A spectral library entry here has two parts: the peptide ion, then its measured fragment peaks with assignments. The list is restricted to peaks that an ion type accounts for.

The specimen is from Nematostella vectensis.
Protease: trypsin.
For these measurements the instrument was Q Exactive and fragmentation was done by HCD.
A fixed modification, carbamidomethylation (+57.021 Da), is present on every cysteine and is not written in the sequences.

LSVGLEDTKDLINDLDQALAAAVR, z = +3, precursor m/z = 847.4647
175.120 211 y1
183.113 77 b2-H2O
201.124 405 b2
229.119 97 int DL
230.078 170 int ND
244.094 79 int DQ
244.130 97 int KD
274.188 162 y2
282.182 262 b3-H2O
339.204 155 b4-H2O
343.163 169 int IND
345.225 290 y3
357.214 199 b4
416.263 476 y4
442.305 120 a5
452.288 83 b5-H2O
470.299 139 b5
487.301 920 y5
600.385 998 y6
671.422 793 y7
757.396 146 b14²⁺
782.458 136 y8-NH3
799.481 533 y8
815.414 102 b8
897.484 90 y9-NH3
914.508 999 y9
1027.597 227 y10
1058.545 171 b10
1121.095 123 y21²⁺
1121.594 255 y21²⁺ isotope
1142.624 187 y11
1170.619 78 y22²⁺
1171.629 356 b11
1256.666 407 y12
1284.708 207 b12
1369.754 95 y13
1513.776 90 b14
Conf.: almost certain, 99%

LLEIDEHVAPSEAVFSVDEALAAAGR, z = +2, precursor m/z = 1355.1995
227.176 50 b2
232.141 73 y2
303.178 125 y3
356.219 69 b3
358.163 41 int EID
366.179 52 int EHV
374.215 53 y4
445.249 60 y5
713.375 53 b6
758.417 188 y8
822.435 179 a7
836.417 41 y17-H2O²⁺
850.436 533 b7
921.506 156 a8
949.504 770 b8
1020.542 830 b9
1059.553 68 y11
1063.536 49 y21²⁺
1206.609 68 y12
1305.684 41 y13
1346.698 45 precursor-NH3²⁺
1347.193 122 precursor-NH3²⁺ isotope
1376.727 117 y14
1650.832 51 b15
1689.849 999 y17
1760.891 830 y18
1859.963 156 y19
1997.030 69 y20
2241.080 50 y22
Conf.: almost certain, 99%